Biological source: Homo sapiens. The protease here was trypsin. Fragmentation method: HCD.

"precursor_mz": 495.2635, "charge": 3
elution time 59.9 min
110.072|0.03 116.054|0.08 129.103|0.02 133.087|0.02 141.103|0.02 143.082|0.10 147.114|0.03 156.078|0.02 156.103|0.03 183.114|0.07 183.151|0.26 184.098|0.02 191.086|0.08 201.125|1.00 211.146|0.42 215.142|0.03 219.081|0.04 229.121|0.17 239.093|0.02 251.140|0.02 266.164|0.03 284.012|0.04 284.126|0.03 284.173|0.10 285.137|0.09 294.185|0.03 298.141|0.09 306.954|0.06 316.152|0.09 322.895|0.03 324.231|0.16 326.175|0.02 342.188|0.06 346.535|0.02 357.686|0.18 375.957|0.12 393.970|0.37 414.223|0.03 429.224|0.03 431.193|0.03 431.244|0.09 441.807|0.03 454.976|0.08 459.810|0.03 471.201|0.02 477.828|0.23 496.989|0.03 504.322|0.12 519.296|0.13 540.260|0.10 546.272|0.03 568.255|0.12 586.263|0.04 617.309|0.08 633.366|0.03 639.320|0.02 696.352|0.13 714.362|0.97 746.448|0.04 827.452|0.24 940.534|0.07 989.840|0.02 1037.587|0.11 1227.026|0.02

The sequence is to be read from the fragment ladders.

The neutral mass is 1482.769 Da for the 3+ precursor at m/z 495.2635.

y ladder from the C-terminus, baseline water + proton = 19.018:
y1 147.114: +128.096 = K
y2 284.173: +137.059 = H
y3 431.244: +147.071 = F
y4 546.272: +115.028 = D
y5 617.309: +71.037 = A
y6 714.362: +97.053 = P
y7 827.452: +113.090 = L/I
y8 940.534: +113.082 = L/I
y9 1037.587: +97.053 = P
From the final y ion to the whole peptide (MH+): 446.19 = a gap (residues unknown)

With a proton (1.007) as the starting point, the b ladder from the N-terminus reads:
b2 229.121: +228.114 = a mass that would fit D + L/I, or E + V
b3 316.152: +87.031 = S

b 316.152 plus y 1037.587 differs from the neutral mass plus two protons by 131.04 = M

From these steps alone: (228.114 Da)SMPLLPADFHK. Any L could be I.

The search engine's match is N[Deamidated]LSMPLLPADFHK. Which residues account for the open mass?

- N[Deamidated]L: calculated 228.111, observed 228.114
Whole peptide: calculated 1482.754 Da, measured 1482.769.

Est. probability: 99%
Peak labels:
- 110.072: imm H
- 129.103: y1-H2O
- 147.114: y1
- 183.151: internal PL-CO
- 191.086: internal SM-CO
- 201.125: a2
- 211.146: internal PL
- 219.081: internal SM
- 229.121: b2
- 266.164: y2-H2O
- 284.126: internal PAD
- 284.173: y2
- 285.137: internal FH
- 298.141: b3-H2O
- 316.152: b3
- 324.231: internal PLL
- 342.188: internal MPL
- 357.686: y6^2
- 414.223: y7^2
- 431.193: internal PADF
- 431.244: y3
- 471.201: internal ADFH
- 519.296: y9^2
- 546.272: y4
- 568.255: internal PADFH
- 617.309: y5
- 639.320: b6-H2O
- 696.352: y6-H2O
- 714.362: y6
- 827.452: y7
- 940.534: y8
- 1037.587: y9